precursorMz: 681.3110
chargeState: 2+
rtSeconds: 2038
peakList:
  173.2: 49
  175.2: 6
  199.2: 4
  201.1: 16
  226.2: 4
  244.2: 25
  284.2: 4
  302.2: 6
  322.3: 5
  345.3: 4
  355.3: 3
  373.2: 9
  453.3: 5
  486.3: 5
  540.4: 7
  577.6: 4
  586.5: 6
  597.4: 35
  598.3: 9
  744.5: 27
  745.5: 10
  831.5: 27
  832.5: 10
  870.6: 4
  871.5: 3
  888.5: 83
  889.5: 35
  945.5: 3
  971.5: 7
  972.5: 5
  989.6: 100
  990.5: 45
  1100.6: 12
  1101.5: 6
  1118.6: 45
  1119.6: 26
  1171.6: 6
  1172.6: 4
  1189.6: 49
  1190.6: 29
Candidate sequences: {"TAAETGSFGSMFR": "99%"}
Molecular formula: C58H88N16O20S
Theoretical neutral mass: 1360.6082 Da
Precursor error: -0.5 ppm
Share of listed intensity explained: 93%
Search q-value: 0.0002
Neutral mass: 1360.607 Da
Residues whose order the peaks leave open: T1-A2
Fragment annotation:
ion	m/z
b(2)	173.2
y(1)	175.2
b(3)-H2O	226.2
b(3)	244.2
y(2)	322.3
a(4)	345.3
b(4)-H2O	355.3
b(4)	373.2
y(3)	453.3
y(9)-H2O++	486.3
y(4)	540.4
y(11)-H2O++	586.5
y(5)	597.4
y(5) 13C	598.3
y(6)	744.5
y(6) 13C	745.5
y(7)	831.5
y(7) 13C	832.5
y(8)-H2O	870.6
y(8)	888.5
y(8) 13C	889.5
y(9)-H2O	971.5
y(9)	989.6
y(9) 13C	990.5
y(10)-H2O	1100.6
y(10)	1118.6
y(10) 13C	1119.6
y(11)-H2O	1171.6
y(11)	1189.6
y(11) 13C	1190.6

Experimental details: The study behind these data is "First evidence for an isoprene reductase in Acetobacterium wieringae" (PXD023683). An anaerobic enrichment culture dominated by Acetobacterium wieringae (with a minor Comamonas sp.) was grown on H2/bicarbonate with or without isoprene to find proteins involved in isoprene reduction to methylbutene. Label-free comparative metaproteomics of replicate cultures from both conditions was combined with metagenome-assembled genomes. Conditions of this sample: organism: enrichment culture (Acetobacterium wieringae and Comamonas sp.); material: cells; medium: H2/bicarbonate minimal medium; treatment: isoprene; time: 10 days. The digest was prepared with trypsin. The instrument in this experiment was Orbitrap Fusion Lumos; ions were fragmented by HCD. The fragment scans are low resolution (about ±0.5 m/z).